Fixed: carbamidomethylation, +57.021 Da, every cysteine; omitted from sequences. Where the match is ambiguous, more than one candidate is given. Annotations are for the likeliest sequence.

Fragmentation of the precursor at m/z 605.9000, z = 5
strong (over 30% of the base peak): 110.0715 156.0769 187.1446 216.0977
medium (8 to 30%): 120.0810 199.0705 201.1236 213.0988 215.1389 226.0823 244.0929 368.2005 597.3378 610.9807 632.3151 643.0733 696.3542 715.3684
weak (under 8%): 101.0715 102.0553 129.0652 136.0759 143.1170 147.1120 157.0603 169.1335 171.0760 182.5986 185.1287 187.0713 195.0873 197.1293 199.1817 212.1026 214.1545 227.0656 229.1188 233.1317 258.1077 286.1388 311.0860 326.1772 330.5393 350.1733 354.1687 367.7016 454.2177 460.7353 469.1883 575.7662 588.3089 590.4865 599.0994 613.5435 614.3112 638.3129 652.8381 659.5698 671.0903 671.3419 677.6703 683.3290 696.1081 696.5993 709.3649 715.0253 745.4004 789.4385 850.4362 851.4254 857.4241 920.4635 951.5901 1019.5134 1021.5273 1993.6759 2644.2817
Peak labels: y1 +H (156.0769); y2 +G (213.0988); y3 +L (326.1772); y6 +GLT (597.3378); y7 2+ +H (367.7016); y9 +AD (920.4635); y9 2+ (460.7353); y10 +V (1019.5134); y12 2+ +GV (588.3089); y13 2+ +E (652.8381); y14 2+ +I (709.3649); y17 3+ +FHQ(deam) (610.9807); y19 3+ +AE (677.6703); y20 3+ +L (715.3684); b2 +NE (244.0929); y2-H2O (195.0873); b2-H2O (226.0823); b2-NH3 (227.0656); a2 (216.0977); internal LA (185.1287); internal DA (187.0713); internal TL-CO (187.1446); internal TL-H2O (197.1293); internal LD-CO (201.1236); internal TL (215.1389); internal LD (229.1188); internal EGV (286.1388); imm(E) (102.0553); imm(H) (110.0715); imm(F) (120.0810)
Putative peptide: NETLDATHLAEFHQ(deam)IEGVVADHGLTLGH
Assignment confidence: possible
Alternative assignments: NETLDATHLAEFHQIEGVVADHGLTLGH isolated at M+1 (possible)
Source protein: Phenylalanine--tRNA ligase alpha subunit (FARSA, Q9Y285) | Protein positions: 359-386 | Taxon: Homo sapiens

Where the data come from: The sample originates from Homo sapiens. The sample: material: formalin-fixed paraffin-embedded tumor tissue; clinical group: diffuse large B-cell lymphoma; mixed: patient tumor and super-SILAC cell line standard; extract: tryptic peptides, strong anion exchange fractionation. Fragmentation technique: HCD.